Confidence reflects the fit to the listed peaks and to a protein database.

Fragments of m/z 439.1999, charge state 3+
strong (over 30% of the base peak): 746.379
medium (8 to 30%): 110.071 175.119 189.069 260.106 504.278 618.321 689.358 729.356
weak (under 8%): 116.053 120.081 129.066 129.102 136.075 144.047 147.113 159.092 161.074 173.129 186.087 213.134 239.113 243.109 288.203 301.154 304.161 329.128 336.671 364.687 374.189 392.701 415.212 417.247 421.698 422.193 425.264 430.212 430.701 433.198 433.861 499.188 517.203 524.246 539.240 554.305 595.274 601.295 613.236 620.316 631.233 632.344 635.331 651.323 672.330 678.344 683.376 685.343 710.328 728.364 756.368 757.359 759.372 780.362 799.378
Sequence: HTN[Deamidated]YNMEHIR
Assignment confidence: probable
Next best: nothing close
Formula: C55H82N18O18S; Theoretical neutral mass: 1314.5775 Da; Precursor mass error: +0.3 ppm; Backbone bonds with an ion: 7 of 9; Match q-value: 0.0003; Protein match: Alpha-actinin-1 (Actn1, Q7TPR4); Protein positions: 705-714; Organism: Mus musculus; Neutral mass: 1314.578 Da; Residues whose order the peaks leave open: H1-T2, N3-Y4
Assignments: 110.071 = immonium H, 136.075 = immonium Y, 175.119 = y1, 213.134 = y3^2+, 239.113 = b2, 288.203 = y2, 425.264 = y3, 433.198 = precursor-18^3+, 499.188 = b4-18, 517.203 = b4, 539.240 = y8^2+, 554.305 = y4, 613.236 = b5-18, 685.343 = y5, 799.378 = y6

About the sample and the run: Sample from Mus musculus. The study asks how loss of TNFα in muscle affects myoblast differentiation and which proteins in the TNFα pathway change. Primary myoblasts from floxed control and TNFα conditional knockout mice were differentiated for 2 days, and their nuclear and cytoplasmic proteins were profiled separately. The sample: material: primary myoblasts; genotype: floxed control (Tnf flox); time: 2 days differentiation; extract: nuclear protein fraction. Protein digestion was performed with trypsin. Instrument: Orbitrap Exploris 480 (fragmentation by HCD).